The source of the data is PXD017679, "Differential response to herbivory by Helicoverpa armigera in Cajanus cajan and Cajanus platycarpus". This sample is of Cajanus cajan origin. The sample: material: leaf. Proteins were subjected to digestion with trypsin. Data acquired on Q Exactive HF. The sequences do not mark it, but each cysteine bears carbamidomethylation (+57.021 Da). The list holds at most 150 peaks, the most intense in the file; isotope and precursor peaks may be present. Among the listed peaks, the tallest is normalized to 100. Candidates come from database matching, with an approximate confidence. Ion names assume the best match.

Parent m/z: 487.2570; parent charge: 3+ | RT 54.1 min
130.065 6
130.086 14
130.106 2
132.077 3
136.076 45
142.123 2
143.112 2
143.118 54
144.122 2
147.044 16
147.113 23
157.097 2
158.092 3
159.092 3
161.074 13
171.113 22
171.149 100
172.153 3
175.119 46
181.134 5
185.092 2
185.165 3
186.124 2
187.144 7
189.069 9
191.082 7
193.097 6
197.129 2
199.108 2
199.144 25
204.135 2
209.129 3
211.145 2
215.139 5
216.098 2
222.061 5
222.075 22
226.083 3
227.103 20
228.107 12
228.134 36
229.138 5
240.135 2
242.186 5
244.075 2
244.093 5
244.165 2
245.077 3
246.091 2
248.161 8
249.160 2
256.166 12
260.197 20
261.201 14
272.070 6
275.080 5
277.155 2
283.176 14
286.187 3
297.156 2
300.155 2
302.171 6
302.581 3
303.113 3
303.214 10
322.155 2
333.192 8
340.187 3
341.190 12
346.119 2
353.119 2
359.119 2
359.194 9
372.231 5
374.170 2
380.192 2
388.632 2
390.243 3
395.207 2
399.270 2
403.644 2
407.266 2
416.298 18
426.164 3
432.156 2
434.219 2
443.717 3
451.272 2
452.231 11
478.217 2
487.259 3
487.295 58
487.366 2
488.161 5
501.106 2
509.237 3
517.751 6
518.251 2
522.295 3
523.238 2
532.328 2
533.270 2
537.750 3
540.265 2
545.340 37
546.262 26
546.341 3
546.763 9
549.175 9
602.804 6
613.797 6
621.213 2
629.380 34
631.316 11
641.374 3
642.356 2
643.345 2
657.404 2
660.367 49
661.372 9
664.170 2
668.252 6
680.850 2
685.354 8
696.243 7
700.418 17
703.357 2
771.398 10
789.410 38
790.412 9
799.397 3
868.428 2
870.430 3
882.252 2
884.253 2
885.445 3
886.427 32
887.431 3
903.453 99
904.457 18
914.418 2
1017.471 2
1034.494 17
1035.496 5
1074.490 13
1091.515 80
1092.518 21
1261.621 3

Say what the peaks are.
175.119 y1 +R, 303.214 y2 +K, 416.298 y3 +L, 545.340 y4 +E, 660.367 y5 +D, 789.410 y6 +E, 395.207 y6^2, 903.453 y7 +N, 452.231 y7^2, 1034.494 y8 +M, 517.751 y8^2, 1091.515 y9 +G, 546.262 y9^2, 602.804 y10^2 +L, 1261.621 y11 +G, 631.316 y11^2, 680.850 y12^2 +V, 199.144 b2 +VV, 256.166 b3 +G, 158.092 y1-NH3, 286.187 y2-NH3, 399.270 y3-NH3, 642.356 y5-H2O, 643.345 y5-NH3, 771.398 y6-H2O, 885.445 y7-H2O, 886.427 y7-NH3, 443.717 y7-NH3^2, 1017.471 y8-NH3, 509.237 y8-NH3^2, 1074.490 y9-NH3, 537.750 y9-NH3^2, 181.134 b2-H2O, 171.149 a2, 487.259 p^3, 143.118 internal-GL-CO, 157.097 internal-VG, 161.074 internal-GM-CO, 171.113 internal-GL, 189.069 internal-GM, 216.098 internal-NE-CO, 226.083 internal-NE-H2O, 228.134 internal-GLG, 242.186 internal-LK, 244.093 internal-NE, 245.077 internal-ED, 246.091 internal-MN, 303.113 internal-GMN, 359.119 internal-NED, 432.156 internal-GMNE, 488.161 internal-NEDE, 144.122 internal-GL-CO isotope, 172.153 a2 isotope, 229.138 internal-GLG isotope, 518.251 y8^2 isotope, 546.341 y4 isotope, 546.763 y9^2 isotope, 661.372 y5 isotope, 790.412 y6 isotope, 887.431 y7-NH3 isotope, 904.457 y7 isotope, 1035.496 y8 isotope, 1092.518 y9 isotope

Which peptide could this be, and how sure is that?
  VVGLGMNEDELKR | 99%